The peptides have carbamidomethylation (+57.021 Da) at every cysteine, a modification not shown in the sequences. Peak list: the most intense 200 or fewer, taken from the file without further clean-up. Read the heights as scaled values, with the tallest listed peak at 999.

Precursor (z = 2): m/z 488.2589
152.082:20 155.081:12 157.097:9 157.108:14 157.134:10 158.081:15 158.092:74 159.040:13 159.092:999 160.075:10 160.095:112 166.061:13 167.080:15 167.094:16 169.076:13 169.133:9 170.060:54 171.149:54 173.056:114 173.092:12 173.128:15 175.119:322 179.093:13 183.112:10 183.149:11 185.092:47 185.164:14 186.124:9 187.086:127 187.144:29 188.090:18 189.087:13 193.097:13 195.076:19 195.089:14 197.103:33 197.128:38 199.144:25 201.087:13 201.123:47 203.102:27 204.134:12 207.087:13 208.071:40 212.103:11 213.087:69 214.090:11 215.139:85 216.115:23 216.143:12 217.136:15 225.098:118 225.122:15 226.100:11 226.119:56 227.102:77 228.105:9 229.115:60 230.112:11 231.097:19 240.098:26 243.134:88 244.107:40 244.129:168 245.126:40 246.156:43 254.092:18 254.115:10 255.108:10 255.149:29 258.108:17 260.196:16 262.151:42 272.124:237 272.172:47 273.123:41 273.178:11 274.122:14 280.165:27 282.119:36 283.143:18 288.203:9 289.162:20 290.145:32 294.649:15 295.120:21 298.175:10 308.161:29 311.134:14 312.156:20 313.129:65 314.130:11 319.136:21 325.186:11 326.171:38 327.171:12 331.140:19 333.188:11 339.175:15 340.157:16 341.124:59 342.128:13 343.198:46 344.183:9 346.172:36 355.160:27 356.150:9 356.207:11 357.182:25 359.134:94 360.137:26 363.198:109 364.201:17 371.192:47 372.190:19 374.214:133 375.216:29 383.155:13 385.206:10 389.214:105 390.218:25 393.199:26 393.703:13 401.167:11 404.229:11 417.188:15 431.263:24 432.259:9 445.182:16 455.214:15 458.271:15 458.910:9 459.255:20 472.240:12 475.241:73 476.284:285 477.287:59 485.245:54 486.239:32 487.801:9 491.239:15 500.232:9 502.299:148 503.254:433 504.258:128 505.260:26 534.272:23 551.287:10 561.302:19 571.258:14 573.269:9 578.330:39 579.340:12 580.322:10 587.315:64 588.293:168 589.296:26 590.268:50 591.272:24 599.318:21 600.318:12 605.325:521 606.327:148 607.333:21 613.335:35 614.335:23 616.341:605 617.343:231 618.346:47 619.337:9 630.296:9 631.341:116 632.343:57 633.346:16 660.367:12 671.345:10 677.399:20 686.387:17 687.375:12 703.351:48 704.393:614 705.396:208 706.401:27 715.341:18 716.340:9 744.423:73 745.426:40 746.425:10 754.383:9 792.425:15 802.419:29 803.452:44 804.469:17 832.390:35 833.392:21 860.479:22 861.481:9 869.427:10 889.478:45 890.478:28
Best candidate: VGDVETLSR - 98%
Chemical formula: C40H70N12O16 | Precursor error: -0.0 ppm | Bonds covered: 6 of 8 | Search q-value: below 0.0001 | Protein: Tetratricopeptide repeat protein (ALFOR1_40422, A0A6T9Y5C2) | Residues the ladder does not order: V1-G2, T6-L7
Assignments: 175.119 [y1]; 262.151 [y2]; 476.284 [y4]; 605.325 [y5]; 704.393 [y6]; 157.097 [b2]; 272.124 [b3]; 371.192 [b4]; 500.232 [b5]; 157.108 [y1-H2O]; 158.092 [y1-NH3]; 245.126 [y2-NH3]; 458.271 [y4-H2O]; 459.255 [y4-NH3]; 587.315 [y5-H2O]; 588.293 [y5-NH3]; 294.649 [y5-NH3(2+)]; 686.387 [y6-H2O]; 344.183 [y6-NH3(2+)]; 254.115 [b3-H2O]; 244.129 [a3]; 343.198 [a4]; 472.240 [a5]; 401.167 [int(GDVE)]; 477.287 [y4 M+1]; 589.296 [y5-NH3 M+1]; 606.327 [y5 M+1]; 607.333 [y5 M+2]; 705.396 [y6 M+1]; 706.401 [y6 M+2]
Another precursor seems to contribute: DGWIEQAR, 2+, precursor 487.74. Ions: 173.056 [b2]; 246.156 [y2]; 359.134 [b3]; 374.214 [y3]; 503.254 [y4]; 616.341 [y5]; 802.419 [y6]

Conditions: Species in the dataset: Alteromonas macleodii and Ruegeria pomeroyi DSS-3. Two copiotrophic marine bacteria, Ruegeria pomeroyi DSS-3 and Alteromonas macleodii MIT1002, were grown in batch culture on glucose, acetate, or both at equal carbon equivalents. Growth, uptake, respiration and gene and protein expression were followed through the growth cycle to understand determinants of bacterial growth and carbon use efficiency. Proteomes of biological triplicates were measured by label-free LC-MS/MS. The sample: strain: DSS-3; material: cells; medium: acetate. The enzyme used for digestion was trypsin. The experiment used Orbitrap Fusion as its mass spectrometer.